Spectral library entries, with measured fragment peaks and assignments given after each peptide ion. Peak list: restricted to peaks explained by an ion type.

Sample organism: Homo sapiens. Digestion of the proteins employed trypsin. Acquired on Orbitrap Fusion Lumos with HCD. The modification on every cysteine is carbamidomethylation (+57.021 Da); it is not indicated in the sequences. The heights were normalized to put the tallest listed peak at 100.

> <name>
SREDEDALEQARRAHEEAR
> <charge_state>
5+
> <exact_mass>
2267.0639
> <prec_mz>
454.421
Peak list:
175.119 <10> "y1",
227.115 <21> "b2-NH3",
244.141 <13> "b2",
246.157 <32> "y2",
345.189 <6> "a3",
373.184 <12> "b3",
408.551 <19> "y10+++",
451.566 <72> "y11+++",
470.201 <12> "b4-H2O",
488.212 <86> "b4",
489.260 <94> "y12+++",
504.246 <9> "y4",
512.940 <100> "y13+++",
539.780 <8> "y9-NH3++",
551.282 <74> "y14+++",
603.810 <15> "y10-NH3++",
617.254 <27> "b5",
668.332 <26> "y11-NH3++",
714.271 <8> "b6-H2O",
724.873 <7> "y12-NH3++",
732.281 <42> "b6",
803.318 <7> "b7"
Chance of being right: 0.99